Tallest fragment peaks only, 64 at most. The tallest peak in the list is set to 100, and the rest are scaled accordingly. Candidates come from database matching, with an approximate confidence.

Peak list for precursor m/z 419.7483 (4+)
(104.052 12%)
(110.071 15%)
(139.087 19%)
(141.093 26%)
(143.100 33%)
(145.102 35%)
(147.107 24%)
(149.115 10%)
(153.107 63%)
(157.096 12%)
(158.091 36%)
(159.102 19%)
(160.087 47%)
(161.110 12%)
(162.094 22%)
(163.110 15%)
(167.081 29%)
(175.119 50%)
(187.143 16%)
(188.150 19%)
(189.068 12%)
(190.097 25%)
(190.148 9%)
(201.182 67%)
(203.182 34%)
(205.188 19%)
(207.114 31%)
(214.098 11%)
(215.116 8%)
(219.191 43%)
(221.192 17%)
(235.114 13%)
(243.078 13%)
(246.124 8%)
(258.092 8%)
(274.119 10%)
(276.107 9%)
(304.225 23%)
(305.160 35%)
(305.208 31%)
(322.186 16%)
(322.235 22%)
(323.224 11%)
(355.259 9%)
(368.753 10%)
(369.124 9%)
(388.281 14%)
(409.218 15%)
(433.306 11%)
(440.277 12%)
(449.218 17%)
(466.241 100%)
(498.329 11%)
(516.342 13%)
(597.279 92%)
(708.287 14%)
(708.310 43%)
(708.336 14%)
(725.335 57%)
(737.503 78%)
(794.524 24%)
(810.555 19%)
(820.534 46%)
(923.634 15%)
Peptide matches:
  [iTRAQ8plex]-K[iTRAQ8plex]TIQMGSFR, probability 0.99
PTMs: an iTRAQ 8-plex tag on the N-terminus and an iTRAQ 8-plex tag on K1
Formula: C60[13C]14H126N20[15N]2O19S
Theoretical neutral mass: 1674.9701 Da
Error: -3.6 ppm
Backbone bonds with an ion: 7 of 8
Protein: Protein canopy homolog 2 (Cnpy2, Q9QXT0)
Residues: 49-57
Species: Mus musculus
Ions assigned:
175.119 y1
322.186 y2
409.218 y3
466.241 y4
597.279 y5
725.335 y6
737.503 b1
158.091 y1-NH3
305.160 y2-NH3
449.218 y4-NH3
708.310 y6-NH3
820.534 b2-H2O
810.555 a2
923.634 a3
104.052 immonium M

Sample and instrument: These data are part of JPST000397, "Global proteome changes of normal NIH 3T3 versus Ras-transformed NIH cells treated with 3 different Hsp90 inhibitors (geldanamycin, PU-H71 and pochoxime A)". The origin of the sample is Mus musculus. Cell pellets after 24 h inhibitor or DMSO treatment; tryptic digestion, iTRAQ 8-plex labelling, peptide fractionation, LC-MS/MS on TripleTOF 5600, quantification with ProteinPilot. Experimental condition: material: cultured fibroblast cells; time: 24 h treatment; medium: DMEM with 10% fetal bovine serum; mixed in run: normal NIH-3T3 and Ras-transformed NIH-3T3 cells treated with vehicle (DMSO), geldanamycin, PU-H71 or pochoxime A. Enzyme used for proteolysis: trypsin. Measured on TripleTOF 5600.